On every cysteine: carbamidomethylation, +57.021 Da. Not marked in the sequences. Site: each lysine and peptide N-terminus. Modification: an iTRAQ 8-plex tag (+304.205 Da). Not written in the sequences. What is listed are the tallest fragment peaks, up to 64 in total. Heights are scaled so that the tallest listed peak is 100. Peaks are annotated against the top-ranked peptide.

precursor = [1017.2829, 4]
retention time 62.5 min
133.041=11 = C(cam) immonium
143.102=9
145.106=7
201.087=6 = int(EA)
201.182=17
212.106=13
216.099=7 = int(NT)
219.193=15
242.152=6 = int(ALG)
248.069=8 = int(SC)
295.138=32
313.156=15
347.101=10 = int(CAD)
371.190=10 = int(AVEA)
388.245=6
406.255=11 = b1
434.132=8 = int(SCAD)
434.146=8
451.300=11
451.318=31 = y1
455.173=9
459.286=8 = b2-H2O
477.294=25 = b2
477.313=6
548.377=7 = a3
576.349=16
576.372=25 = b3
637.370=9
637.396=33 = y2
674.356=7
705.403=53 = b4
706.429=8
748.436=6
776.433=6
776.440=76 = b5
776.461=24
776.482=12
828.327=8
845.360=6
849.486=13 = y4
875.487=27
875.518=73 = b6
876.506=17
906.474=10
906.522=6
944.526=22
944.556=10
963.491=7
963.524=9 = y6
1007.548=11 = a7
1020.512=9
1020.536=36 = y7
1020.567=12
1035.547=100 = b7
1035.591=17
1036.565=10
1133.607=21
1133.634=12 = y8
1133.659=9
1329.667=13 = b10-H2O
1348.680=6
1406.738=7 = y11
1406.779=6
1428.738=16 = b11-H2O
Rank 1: TAVEAVCPNTVSCADILALGAEISSVLGGGPDWK
How sure: 90%
Theoretical neutral mass: 4065.1012 Da | Precursor mass error: +0.3 ppm | Bond coverage: 14 of 33 | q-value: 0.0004 | Protein: peroxidase (Ahy_B04g069830, A0A444ZDP0) | Location: 113-146 | Order taken from the database: P8-I23, S24-V26, P31-D32

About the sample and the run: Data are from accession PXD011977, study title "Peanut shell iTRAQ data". The sample analysed here came from Arachis hypogaea. Conditions of this sample: run type: fraction series; material: shell; extract: high-pH reversed-phase peptide fraction; itraq channels: mixed treatment conditions. Proteins were subjected to digestion with trypsin. Instrument: TripleTOF 5600.